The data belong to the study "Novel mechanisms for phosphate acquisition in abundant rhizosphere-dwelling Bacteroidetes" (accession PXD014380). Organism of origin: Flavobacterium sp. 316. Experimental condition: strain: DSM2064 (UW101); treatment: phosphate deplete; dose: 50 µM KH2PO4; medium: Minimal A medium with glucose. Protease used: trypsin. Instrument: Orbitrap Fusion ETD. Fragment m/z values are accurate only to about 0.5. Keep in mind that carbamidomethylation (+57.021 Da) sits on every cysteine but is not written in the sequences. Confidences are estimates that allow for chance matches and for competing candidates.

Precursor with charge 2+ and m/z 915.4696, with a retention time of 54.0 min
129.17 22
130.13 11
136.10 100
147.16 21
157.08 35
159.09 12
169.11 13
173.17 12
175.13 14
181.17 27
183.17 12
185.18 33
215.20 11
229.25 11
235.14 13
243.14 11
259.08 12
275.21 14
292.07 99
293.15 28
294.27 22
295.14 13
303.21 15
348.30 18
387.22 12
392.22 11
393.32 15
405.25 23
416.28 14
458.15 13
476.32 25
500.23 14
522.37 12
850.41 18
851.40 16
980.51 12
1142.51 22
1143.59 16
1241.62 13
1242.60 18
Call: not identified
Precursor neutral mass: 1828.925 Da